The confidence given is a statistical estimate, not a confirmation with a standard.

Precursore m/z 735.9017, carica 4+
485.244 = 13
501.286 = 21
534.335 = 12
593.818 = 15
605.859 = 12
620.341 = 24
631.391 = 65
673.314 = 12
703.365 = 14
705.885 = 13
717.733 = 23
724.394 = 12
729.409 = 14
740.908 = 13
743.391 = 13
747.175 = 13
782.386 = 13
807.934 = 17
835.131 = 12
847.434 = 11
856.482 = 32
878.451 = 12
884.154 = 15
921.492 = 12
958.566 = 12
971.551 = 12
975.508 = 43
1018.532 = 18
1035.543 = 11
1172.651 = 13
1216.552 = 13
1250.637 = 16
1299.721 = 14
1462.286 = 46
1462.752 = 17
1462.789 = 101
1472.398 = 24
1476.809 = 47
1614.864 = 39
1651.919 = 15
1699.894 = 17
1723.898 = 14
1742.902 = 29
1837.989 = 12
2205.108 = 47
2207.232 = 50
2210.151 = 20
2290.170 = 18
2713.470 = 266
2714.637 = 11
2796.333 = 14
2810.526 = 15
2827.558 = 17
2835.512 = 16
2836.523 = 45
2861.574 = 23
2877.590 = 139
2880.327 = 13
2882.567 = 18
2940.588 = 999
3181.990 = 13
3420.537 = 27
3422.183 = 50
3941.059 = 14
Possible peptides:
#1 NLFNELRIVVEHIIM(+15.99)KPSC(+57.02)PLFVR - strong
Mods: oxidation on M15 and carbamidomethylation on C19
Error: -3.4 ppm
Explained intensity: 56%
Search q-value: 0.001
Protein: Transmembrane protein 33 (Tmem33, Q9CR67)
Order taken from the database: N1-L2, F3-V9, E11-H12, S18-C19, L21-R24
Ions assigned:
2940.588 parent
2713.470 y22
631.391 y5
1476.809 y12
975.508 y8
1742.902 y14
1250.637 y10
1299.721 y11-CH4SO
534.335 y4
724.394 b12-NH3++
878.451 y7
1837.989 b15
921.492 y15++

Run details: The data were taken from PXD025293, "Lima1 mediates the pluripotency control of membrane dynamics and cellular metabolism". The sample was sourced from Mus musculus. The sample: treatment: proximity-dependent biotinylation of Lima1 interactors; extract: anti-biotin antibody enrichment of biotinylated peptides. Protease: trypsin. Measurements were performed with timsTOF Pro as the instrument. The peak lists were processed by MaxQuant, which moves fragments of known charge to their 1+ m/z.